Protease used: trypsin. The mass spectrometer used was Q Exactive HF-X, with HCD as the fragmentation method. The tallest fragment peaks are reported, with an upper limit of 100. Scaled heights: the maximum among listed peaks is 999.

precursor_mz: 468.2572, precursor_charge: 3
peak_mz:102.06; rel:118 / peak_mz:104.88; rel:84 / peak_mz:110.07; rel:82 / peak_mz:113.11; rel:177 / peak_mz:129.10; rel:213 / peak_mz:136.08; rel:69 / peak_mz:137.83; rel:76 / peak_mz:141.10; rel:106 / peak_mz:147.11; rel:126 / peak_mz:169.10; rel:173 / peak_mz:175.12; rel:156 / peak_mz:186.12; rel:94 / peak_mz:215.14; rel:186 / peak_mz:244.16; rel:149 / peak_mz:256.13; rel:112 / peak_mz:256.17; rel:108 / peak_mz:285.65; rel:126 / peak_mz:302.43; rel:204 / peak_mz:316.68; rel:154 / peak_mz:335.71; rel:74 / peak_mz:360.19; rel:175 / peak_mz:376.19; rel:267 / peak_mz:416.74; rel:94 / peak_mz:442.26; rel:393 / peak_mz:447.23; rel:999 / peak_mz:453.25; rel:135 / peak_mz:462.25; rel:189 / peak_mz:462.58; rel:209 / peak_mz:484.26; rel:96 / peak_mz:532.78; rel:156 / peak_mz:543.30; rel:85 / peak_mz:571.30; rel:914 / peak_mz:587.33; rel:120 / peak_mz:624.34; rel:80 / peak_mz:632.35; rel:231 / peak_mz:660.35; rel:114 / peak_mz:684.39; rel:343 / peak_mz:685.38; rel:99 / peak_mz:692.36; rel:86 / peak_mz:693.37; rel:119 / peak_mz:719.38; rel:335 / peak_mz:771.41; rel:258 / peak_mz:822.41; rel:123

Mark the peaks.
102.06 -> imm(E) | 175.12 -> y1 | 256.17 -> b2 | 316.68 -> y5 2+ | 360.19 -> y6 2+ | 376.19 -> y3 | 416.74 -> y7 2+ | 442.26 -> b3 | 447.23 -> y4 | 462.25 -> p-H2O 3+ | 462.58 -> p-NH3 3+ | 543.30 -> a4 | 571.30 -> b4 | 632.35 -> y5 | 684.39 -> b5 | 719.38 -> y6 | 771.41 -> b6

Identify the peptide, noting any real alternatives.
RVWELSK[Carbamidomethyl]ANSR, probability 90%